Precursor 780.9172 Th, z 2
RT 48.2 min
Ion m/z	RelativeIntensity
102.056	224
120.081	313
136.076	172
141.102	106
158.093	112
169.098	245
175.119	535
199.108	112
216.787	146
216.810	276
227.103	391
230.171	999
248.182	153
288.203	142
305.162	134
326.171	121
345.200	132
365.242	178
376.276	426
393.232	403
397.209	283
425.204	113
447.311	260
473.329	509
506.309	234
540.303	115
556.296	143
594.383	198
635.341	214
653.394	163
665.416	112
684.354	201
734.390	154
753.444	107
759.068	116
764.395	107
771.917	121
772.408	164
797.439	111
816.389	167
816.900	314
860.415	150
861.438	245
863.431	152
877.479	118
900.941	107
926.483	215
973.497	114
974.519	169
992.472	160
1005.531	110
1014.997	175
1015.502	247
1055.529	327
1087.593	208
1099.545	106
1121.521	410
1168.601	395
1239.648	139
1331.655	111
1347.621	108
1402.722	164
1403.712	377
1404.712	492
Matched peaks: 102.056 (E immonium), 120.081 (F immonium), 136.076 (Y immonium), 158.093 (y1-NH3), 175.119 (y1), 230.171 (whole tag), 305.162 (y2-NH3), 365.242 (a1), 393.232 (b1), 506.309 (y4), 556.296 (b2), 684.354 (b3), 764.395 (y6), 771.917 (precursor-H2O^2), 772.408 (precursor-NH3^2), 797.439 (b4), 877.479 (y7), 926.483 (b5), 1005.531 (y8), 1055.529 (b6), 1168.601 (b7), 1239.648 (b8)
Candidates, best first:
* [+229.1629]-YYQLEELAFR (confidence 99%)
Modifications: a TMT 6/10/11-plex tag on the N-terminus
Chemical formula: C71[13C]4H110N15[15N]O20
Precursor error: +0.7 ppm
Explained intensity: 39%
Bonds covered: 9 of 9
Taxon: Rattus norvegicus
Precursor neutral mass: 1559.820 Da
Order not shown by the fragments: none

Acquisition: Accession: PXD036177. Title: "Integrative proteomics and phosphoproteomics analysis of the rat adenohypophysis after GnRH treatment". Organism: Rattus norvegicus. Sample conditions: material: adenohypophysis; multiplexed conditions: negative control and GnRH (gonadorelin) treated. Protease used: trypsin. These are HCD spectra acquired on Q Exactive HF.